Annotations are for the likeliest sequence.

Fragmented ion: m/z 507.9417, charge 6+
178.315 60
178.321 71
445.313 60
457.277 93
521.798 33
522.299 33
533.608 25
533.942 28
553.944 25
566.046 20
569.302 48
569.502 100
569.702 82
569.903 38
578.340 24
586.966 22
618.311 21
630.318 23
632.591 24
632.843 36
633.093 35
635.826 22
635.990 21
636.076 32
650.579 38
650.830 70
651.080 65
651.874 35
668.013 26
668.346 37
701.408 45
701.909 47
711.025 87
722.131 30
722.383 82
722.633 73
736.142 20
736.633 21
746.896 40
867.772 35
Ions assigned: c_4 (445.31), c_8²⁺ (457.28), c_9²⁺ (521.80), c_9²⁺ isotope (522.30), c_10²⁺ (578.34), z_5 (618.31), z_15³⁺ (630.32), c_11²⁺ (651.87), z_16³⁺ (668.01), z_16³⁺ isotope (668.35), c_12²⁺ (701.41), c_12²⁺ isotope (701.91), z_17³⁺ (711.03)
Best candidate: SLVKEPNKELFVDWRPYLGHTWTAR 90%
Modifications: none | Chemical formula: C142H212N38O37 | Calculated mass: 3041.5876 Da | Precursor mass error: +6.2 ppm | Explained intensity: 33% | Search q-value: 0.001 | Precursor neutral mass: 3041.607 Da | Residues whose order the peaks leave open: S1-K4, E5-K8, D13-H20, T21-R25

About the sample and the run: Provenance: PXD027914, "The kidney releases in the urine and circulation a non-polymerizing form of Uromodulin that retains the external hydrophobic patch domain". Proteolytic enzyme: trypsin. Fragmentation was done with EThcD.